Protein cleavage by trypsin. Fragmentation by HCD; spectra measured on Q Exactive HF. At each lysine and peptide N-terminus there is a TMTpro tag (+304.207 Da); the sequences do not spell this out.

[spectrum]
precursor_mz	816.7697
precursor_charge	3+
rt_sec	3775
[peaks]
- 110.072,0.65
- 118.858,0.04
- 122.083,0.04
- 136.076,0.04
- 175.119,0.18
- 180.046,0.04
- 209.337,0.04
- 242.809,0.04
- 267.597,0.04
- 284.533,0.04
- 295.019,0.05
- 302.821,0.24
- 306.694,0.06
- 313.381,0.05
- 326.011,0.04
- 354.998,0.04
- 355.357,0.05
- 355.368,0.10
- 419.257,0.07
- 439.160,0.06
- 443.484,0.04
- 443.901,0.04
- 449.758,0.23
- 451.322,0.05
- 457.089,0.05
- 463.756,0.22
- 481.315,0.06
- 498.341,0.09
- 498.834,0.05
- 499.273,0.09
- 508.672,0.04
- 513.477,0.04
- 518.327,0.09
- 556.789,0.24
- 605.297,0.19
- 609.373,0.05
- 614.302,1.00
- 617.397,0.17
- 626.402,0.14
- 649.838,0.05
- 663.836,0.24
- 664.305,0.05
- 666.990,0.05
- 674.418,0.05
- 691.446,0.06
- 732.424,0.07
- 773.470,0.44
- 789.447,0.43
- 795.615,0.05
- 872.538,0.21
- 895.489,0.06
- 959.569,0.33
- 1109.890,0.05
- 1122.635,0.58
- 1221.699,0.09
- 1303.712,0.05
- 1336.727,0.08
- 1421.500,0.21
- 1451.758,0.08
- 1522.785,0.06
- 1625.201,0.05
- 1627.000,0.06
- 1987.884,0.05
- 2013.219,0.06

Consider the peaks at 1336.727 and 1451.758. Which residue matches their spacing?
Gap: 115.031 | Match: aspartate (D) | Residue mass: 115.027

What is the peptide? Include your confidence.
NVVGDHADDVYSVFGAPILR
Confidence: 99%

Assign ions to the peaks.
110.072: imm H
136.076: imm Y
175.119: y1+
419.257: b1+
439.160: int(DHAD)
463.756: b6++
481.315: y4-NH3+
498.341: y4+
499.273: b7++
518.327: b2+
556.789: b8++
605.297: b9-H2O++
609.373: y6-NH3+
614.302: b9++
617.397: b3+
626.402: y6+
663.836: b10++
674.418: b4+
773.470: y7+
789.447: b5+
872.538: y8+
959.569: y9+
1122.635: y10+
1221.699: y11+
1336.727: y12+
1451.758: y13+
1522.785: y14+

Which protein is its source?
Carboxylesterase 1F (Ces1f, Q91WU0), residues 461 to 480.

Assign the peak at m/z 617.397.
What appears at m/z 617.397 is b3+, namely the first 3 residues (NVV), charge 1+.

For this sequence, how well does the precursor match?
The calculated value is m/z 816.7663, and the resulting error is +4.2 ppm.

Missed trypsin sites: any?
The peptide contains none.